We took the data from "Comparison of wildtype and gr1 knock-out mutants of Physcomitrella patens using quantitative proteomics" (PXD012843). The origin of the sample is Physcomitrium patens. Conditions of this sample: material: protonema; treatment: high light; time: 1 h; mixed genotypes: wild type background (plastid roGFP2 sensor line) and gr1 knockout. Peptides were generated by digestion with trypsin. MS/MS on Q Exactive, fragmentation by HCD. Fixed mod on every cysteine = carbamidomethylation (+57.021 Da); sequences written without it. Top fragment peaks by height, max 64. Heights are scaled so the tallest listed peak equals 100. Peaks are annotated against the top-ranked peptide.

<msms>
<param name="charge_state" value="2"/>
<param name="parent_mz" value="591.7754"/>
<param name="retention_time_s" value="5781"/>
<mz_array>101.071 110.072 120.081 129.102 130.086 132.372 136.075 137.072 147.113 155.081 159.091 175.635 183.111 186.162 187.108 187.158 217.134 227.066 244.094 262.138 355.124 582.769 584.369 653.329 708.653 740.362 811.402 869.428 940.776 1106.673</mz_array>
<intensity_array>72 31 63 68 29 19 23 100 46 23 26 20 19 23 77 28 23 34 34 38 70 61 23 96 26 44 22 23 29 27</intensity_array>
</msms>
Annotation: 147.11 [y1+]; 262.14 [y2+]; 653.33 [y5+]; 740.36 [y6+]; 811.40 [y7+]; 244.09 [b2+]; 129.10 [y1-H2O+]; 130.09 [y1-NH3+]; 227.07 [b2-NH3+]; 355.12 [b3-NH3+]; 101.07 [a1+]; 582.77 [prec-H2O++]; 120.08 [immonium F]
Likeliest peptide: QDQASPFFDK 0.99
Molecular formula: C53H75N13O18
Matched intensity: 56%
Cleavages seen: 6 of 9
Taxon: Physcomitrium patens
Measured neutral mass: 1181.536 Da